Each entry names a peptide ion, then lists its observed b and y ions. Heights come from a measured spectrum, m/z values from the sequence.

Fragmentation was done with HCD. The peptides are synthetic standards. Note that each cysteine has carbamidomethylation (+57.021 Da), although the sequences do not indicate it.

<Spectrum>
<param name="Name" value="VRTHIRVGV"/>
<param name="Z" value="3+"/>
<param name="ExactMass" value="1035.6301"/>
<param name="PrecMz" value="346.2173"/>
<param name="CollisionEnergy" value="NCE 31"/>
<Mz>118.086 175.108 247.645 256.177 274.176 304.187 340.714 357.224 382.238 391.238 430.277 431.772 460.283 469.288 494.283 543.361 607.367 680.420 781.468</Mz>
<RelativeIntensity>13 9 12 18 5 4 7 10 38 3 65 5 18 30 62 100 9 7 2</RelativeIntensity>
<assignment>"y1" "y2" "b4^2" "b2" "y3" "b5^2" "y6^2" "b3" "b6^2" "y7^2" "y4" "b7^2" "b8^2" "y8^2" "b4" "y5" "b5" "y6" "y7"</assignment>
</Spectrum>

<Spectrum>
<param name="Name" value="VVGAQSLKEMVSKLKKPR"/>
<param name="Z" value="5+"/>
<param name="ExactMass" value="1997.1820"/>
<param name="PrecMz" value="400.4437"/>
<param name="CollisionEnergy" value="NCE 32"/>
<Mz>175.119 199.144 256.166 264.684 272.172 319.219 321.227 327.203 385.274 400.267 428.790 448.611 456.761 478.324 486.306 515.317 528.362 543.844 558.003 581.682 600.689 608.366 641.446 672.413 728.955 769.541 772.471 836.501 856.573 955.641 1086.682 1215.724</Mz>
<RelativeIntensity>73 39 7 6 43 2 23 25 19 58 63 23 2 34 12 63 82 46 29 17 100 75 68 62 16 10 30 3 26 8 5 4</RelativeIntensity>
<assignment>"y1" "b2" "b3" "y4^2" "y2" "y8^3" "y5^2" "b4" "y6^2" "y3" "y7^2" "y11^3" "b9^2" "y8^2" "y12^3" "y13^3" "y4" "y9^2" "y14^3" "y15^3" "y16^3" "y10^2" "y5" "y11^2" "y12^2" "y6" "y13^2" "y14^2" "y7" "y8" "y9" "y10"</assignment>
</Spectrum>

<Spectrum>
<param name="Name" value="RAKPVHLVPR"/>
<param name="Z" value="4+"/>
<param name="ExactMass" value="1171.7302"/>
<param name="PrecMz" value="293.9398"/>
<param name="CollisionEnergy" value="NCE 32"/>
<Mz>175.119 228.146 272.172 311.195 345.214 371.240 484.324 621.383</Mz>
<RelativeIntensity>82 27 100 24 92 25 37 19</RelativeIntensity>
<assignment>"y1" "b2" "y2" "y5^2" "b6^2" "y3" "y4" "y5"</assignment>
</Spectrum>

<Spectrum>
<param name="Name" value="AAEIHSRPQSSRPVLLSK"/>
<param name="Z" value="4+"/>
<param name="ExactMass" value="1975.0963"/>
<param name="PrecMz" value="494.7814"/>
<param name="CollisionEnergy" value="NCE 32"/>
<Mz>143.081 147.113 234.145 272.124 383.204 485.619 522.267 531.306 569.000 581.660 606.359 610.671 612.015 635.694 656.434 727.926 796.455 815.445</Mz>
<RelativeIntensity>53 36 27 36 6 45 4 100 61 4 51 12 64 39 4 21 14 7</RelativeIntensity>
<assignment>"b2" "y1" "y2" "b3" "b7^2" "y13^3" "b5" "y14^3" "y15^3" "b16^3" "y11^2" "b17^3" "y16^3" "y17^3" "y6" "y13^2" "y14^2" "b15^2"</assignment>
</Spectrum>

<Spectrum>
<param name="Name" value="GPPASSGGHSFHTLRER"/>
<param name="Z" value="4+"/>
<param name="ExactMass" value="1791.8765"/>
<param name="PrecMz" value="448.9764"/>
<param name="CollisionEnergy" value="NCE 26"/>
<Mz>155.081 175.119 252.134 323.171 394.876 432.890 461.901 479.764 490.911 514.590 523.281 546.941 591.810 620.321 648.831 692.347 735.863 771.382</Mz>
<RelativeIntensity>14 2 1 1 1 1 3 1 7 8 3 100 1 2 7 9 42 24</RelativeIntensity>
<assignment>"b2" "y1" "b3" "b4" "y9^3" "y11^3" "y12^3" "y7^2" "y13^3" "y14^3" "y8^2" "y15^3" "y9^2" "y10^2" "y11^2" "y12^2" "y13^2" "y14^2"</assignment>
</Spectrum>

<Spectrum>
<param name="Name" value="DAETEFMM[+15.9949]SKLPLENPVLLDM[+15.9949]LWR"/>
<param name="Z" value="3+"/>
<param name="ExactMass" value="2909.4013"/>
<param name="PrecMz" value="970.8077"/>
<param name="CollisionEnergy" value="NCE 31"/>
<Mz>175.119 187.071 316.114 361.198 417.162 474.282 546.204 579.821 621.318 636.842 693.273 736.345 755.352 806.432 819.873 824.313 849.429 925.421 962.513 1044.055 1058.380 1061.581 1109.575 1158.634 1183.109 1186.475 1247.631 1272.677 1299.560 1401.719 1509.696 1611.856 1638.739 1752.782</Mz>
<RelativeIntensity>19 35 34 23 18 7 17 48 25 6 17 53 5 18 4 11 71 6 100 6 6 32 7 94 8 7 5 23 42 10 6 24 6 8</RelativeIntensity>
<assignment>"y1" "b2" "b3" "y2" "b4" "y3" "b5" "y9^2" "y4" "y10^2" "b6" "y5" "b13^2" "y13^2" "b14^2" "b7" "y6" "b16^2" "y7" "y17^2" "b9" "y8" "y18^2" "y9" "y19^2" "b10" "y20^2" "y10" "b11" "y11" "b13" "y13" "b14" "b15"</assignment>
</Spectrum>

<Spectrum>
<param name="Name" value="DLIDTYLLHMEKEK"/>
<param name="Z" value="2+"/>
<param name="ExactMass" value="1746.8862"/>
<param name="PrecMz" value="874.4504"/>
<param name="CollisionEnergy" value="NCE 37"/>
<Mz>147.113 229.118 276.155 342.202 404.250 457.229 533.293 558.277 646.339 664.333 721.340 760.395 801.392 801.398 834.424 914.476 1027.560 1190.624 1291.672 1406.698</Mz>
<RelativeIntensity>17 100 18 22 17 5 20 13 11 45 13 10 63 63 5 40 26 14 20 27</RelativeIntensity>
<assignment>"y1" "b2" "y2" "b3" "y3" "b4" "y4" "b5" "y10^2" "y5" "b6" "y12^2" "y6" "b13^2" "b7" "y7" "y8" "y9" "y10" "y11"</assignment>
</Spectrum>

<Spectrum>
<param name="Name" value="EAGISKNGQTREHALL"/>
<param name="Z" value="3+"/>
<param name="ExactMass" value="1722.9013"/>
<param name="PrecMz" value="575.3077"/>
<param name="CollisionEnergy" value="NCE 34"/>
<Mz>132.102 201.087 245.186 258.108 569.802 633.849 636.321 677.365 704.850 740.369 762.418 796.911 839.473 1024.553 1138.596</Mz>
<RelativeIntensity>74 36 68 56 13 24 11 89 98 100 58 18 11 13 24</RelativeIntensity>
<assignment>"y1" "b2" "y2" "b3" "y10^2" "y11^2" "b12^2" "y12^2" "b13^2" "b14^2" "y14^2" "b15^2" "y7" "y9" "y10"</assignment>
</Spectrum>

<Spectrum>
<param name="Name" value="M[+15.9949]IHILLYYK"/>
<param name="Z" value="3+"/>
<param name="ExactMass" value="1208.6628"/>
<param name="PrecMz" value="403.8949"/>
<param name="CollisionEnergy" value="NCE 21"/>
<Mz>147.113 237.123 256.138 293.665 310.176 312.681 350.207 406.749 473.239 475.279 511.270 531.821 586.324 624.354 699.408 737.438 812.492 900.501</Mz>
<RelativeIntensity>11 12 1 15 29 8 6 1 89 12 24 15 100 24 17 5 3 3</RelativeIntensity>
<assignment>"y1" "y3^2" "b4^2" "y4^2" "y2" "b5^2" "y5^2" "y6^2" "y3" "y7^2" "b4" "y8^2" "y4" "b5" "y5" "b6" "y6" "b7"</assignment>
</Spectrum>

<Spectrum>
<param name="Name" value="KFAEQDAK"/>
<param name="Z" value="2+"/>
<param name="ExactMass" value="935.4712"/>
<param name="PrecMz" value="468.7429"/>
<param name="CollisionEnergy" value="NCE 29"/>
<Mz>147.113 218.150 590.278 661.315 719.336 808.384</Mz>
<RelativeIntensity>28 61 13 70 36 100</RelativeIntensity>
<assignment>"y1" "y2" "y5" "y6" "b6" "y7"</assignment>
</Spectrum>

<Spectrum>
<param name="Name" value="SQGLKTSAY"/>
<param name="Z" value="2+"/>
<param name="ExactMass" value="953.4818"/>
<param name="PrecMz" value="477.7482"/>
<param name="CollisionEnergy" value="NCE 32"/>
<Mz>182.081 216.098 253.118 273.119 340.150 370.203 386.203 434.232 441.198 514.298 569.293 615.346 682.377 702.378 739.398 773.415</Mz>
<RelativeIntensity>100 72 22 26 2 4 7 1 5 2 36 5 8 8 80 13</RelativeIntensity>
<assignment>"y1" "b2" "y2" "b3" "y3" "y7^2" "b4" "y8^2" "y4" "b5" "y5" "b6" "y6" "b7" "y7" "b8"</assignment>
</Spectrum>

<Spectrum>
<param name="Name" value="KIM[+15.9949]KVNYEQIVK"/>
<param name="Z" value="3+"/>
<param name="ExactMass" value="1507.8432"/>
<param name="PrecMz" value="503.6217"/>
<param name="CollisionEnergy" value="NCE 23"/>
<Mz>147.113 242.186 246.181 308.696 359.265 365.718 389.222 390.219 447.240 447.249 487.324 496.774 511.771 517.317 560.822 575.800 616.366 632.342 634.339 681.876 690.881 779.430 893.473 992.541</Mz>
<RelativeIntensity>66 5 23 7 4 5 9 7 11 11 16 4 11 9 6 54 31 71 54 36 100 19 16 4</RelativeIntensity>
<assignment>"y1" "b2" "y2" "b5^2" "y3" "b6^2" "b3" "y6^2" "y7^2" "b7^2" "y4" "y8^2" "b8^2" "b4" "y9^2" "b9^2" "y5" "b10^2" "y10^2" "b11^2" "y11^2" "y6" "y7" "y8"</assignment>
</Spectrum>